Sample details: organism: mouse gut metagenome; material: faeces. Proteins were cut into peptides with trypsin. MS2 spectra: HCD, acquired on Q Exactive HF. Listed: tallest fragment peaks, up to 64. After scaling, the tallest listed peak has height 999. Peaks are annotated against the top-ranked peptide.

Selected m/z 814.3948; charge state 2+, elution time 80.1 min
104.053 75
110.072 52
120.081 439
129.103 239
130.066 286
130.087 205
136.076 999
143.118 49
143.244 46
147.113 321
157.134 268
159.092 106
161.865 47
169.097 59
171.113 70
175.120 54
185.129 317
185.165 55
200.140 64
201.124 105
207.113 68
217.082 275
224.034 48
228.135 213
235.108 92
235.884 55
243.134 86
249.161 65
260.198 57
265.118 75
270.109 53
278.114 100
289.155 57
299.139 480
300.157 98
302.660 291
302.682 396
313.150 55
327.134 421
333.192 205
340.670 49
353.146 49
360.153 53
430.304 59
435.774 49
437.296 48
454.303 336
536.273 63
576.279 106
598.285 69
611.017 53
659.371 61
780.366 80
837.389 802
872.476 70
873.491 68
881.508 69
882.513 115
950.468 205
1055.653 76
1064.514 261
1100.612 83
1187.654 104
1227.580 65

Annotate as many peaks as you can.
{"147.113": "y1 +K", "333.192": "y2 +W", "576.279": "y4 +NE", "780.366": "y6 +GF", "837.389": "y7 +G", "950.468": "y8 +I", "1064.514": "y9 +N", "1227.580": "y10 +Y", "171.113": "b2 +VA", "300.157": "b3 +E", "129.103": "y1-H2O", "130.087": "y1-NH3", "143.118": "a2", "228.135": "int. IGG", "120.081": "imm(F)", "136.076": "imm(Y)", "159.092": "imm(W)"}

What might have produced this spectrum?
VAETYNIGGFNEWK
Confidence: firm, 99%
Alternative assignments: none

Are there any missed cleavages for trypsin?
Zero missed sites.

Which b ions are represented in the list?
b2 and b3.

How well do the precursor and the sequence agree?
The calculated m/z equals 814.3912; accordingly, the error equals +4.4 ppm.

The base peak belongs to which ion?
m/z 136.076 is assigned as imm(Y), that is, the immonium ion of tyrosine.